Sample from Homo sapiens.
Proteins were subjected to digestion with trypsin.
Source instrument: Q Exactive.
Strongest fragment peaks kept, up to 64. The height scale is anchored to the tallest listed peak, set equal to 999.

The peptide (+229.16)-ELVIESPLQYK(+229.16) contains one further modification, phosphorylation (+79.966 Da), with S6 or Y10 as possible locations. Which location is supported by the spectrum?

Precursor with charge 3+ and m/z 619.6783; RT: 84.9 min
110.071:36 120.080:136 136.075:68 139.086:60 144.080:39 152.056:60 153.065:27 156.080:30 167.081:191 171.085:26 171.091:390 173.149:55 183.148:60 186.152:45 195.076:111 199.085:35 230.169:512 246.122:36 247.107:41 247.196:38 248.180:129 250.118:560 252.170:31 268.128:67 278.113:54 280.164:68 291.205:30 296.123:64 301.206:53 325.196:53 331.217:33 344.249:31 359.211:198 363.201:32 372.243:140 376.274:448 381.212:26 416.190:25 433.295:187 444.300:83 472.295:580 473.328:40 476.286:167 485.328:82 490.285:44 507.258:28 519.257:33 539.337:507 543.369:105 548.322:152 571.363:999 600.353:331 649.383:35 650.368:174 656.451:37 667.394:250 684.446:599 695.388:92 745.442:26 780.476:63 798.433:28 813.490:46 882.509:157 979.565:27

The location is S6: (+229.16)-ELVIES(+79.97)PLQYK(+229.16). Agreement with y_2 at 539.337, y_3 at 667.394 and y_4 at 780.476 is found for S6 but not for Y10.

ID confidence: 0.99
What each peak is: b_3 at 571.363; b_4 at 684.446; b_2 at 472.295; intact tag at 230.169; y_2 at 539.337; y_1 at 376.274; y_3 at 667.394; b_1 at 359.211; y_3-NH3 at 650.368; b_6-H3PO4 at 882.509; a_3 at 543.369; a_2 at 444.300; imm Y at 136.075; y_4 at 780.476; b_5 at 813.490; a_4 at 656.451; y_3-H2O at 649.383; a_1 at 331.217; b_7-H3PO4 at 979.565